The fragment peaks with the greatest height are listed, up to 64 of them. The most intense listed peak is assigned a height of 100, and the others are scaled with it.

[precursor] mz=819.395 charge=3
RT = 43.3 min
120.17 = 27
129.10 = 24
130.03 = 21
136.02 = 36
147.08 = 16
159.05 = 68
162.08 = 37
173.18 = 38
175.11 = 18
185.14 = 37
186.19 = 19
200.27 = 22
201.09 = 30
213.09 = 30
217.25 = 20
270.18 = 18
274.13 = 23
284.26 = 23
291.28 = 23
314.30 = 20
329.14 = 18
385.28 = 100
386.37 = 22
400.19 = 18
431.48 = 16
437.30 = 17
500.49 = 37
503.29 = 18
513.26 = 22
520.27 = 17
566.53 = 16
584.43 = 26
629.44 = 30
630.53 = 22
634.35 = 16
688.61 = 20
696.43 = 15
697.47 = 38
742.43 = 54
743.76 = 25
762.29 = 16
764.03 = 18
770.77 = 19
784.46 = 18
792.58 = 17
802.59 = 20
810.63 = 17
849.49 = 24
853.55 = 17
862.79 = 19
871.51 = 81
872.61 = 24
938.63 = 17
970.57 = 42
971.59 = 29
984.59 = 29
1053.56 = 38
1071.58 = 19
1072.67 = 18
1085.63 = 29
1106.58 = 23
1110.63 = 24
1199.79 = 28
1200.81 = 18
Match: FIHDAISEASWNDVELEDPIR - 0.99
Matched intensity: 49%
Backbone bonds with an ion: 16 of 20
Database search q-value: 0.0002
From protein: Flagellar biosynthesis protein FlhA (flhA, P57335)
Location: 347-367
Residues the ladder does not order: I2-D4, E8-A9, P19-I20
Assignments:
- 120.17: imm. F
- 159.05: imm. W
- 175.11: y1
- 385.28: y3
- 386.37: y3 isotope
- 500.49: y4
- 513.26: b4
- 584.43: b5
- 629.44: y5
- 697.47: b6
- 742.43: y6
- 770.77: y20+++
- 784.46: b7
- 853.55: y7-H2O
- 871.51: y7
- 872.61: y7 isotope
- 970.57: y8
- 971.59: y8 isotope
- 984.59: b9
- 1053.56: b10-H2O
- 1071.58: b10
- 1085.63: y9
- 1199.79: y10
- 1200.81: y10 isotope

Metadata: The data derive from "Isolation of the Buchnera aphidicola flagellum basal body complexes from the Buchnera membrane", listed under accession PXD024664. Material from Buchnera aphidicola str. APS (Acyrthosiphon pisum) was analysed. Tests a procedure to isolate flagellum basal body complexes from the membrane of the aphid endosymbiont Buchnera aphidicola. Samples were taken at five successive purification steps (lysate, pH 10, first spin, third spin, final pellet) and analysed by proteomics to follow the enrichment of flagellum-related proteins. Recorded for this sample: strain: APS (symbiont of Acyrthosiphon pisum); material: Buchnera cells isolated from pea aphids; host: Acyrthosiphon pisum line LSR1, 4th instar. The sample was digested using trypsin. Instrument | Orbitrap Fusion. Fragment masses are of low resolution, good to about 0.5 m/z.